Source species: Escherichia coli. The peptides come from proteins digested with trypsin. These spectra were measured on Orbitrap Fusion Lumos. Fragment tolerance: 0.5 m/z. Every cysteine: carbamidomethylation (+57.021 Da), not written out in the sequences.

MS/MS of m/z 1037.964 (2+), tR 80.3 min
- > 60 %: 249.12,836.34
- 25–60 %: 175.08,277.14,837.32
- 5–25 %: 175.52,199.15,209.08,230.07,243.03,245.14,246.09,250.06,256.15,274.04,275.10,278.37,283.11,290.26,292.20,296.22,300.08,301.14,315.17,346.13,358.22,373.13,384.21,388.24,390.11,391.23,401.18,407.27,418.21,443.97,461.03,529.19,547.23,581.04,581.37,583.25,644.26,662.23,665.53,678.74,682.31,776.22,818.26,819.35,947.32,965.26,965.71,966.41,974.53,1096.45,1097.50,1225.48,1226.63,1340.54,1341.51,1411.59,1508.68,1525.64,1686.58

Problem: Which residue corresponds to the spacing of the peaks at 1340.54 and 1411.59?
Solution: Gap of 71.05 observed, consistent with residue mass 71.04 for alanine (A).

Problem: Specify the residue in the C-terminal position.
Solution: Arginine, written R.

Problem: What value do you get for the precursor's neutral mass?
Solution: 2073.913 Da; that is (m/z − 1.00728) times 2.

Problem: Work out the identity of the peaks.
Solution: 836.34: y7, 249.12: a2, 277.14: b2, 175.08: y1, 837.32: y7 isotope, 418.21: y3, 1225.48: y10, 1525.64: y13, 1340.54: y11, 401.18: y3-NH3, 1096.45: y9, 819.35: y7-NH3, 1411.59: y12, 290.26: y2, 581.37: y4, 1226.63: y10 isotope, 682.31: y5, 1341.51: y11 isotope, 390.11: b3, 1508.68: y13-NH3, 373.13: b3-NH3

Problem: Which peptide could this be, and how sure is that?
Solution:
1) YLLCNADEMEPGTYKDR, probability 99%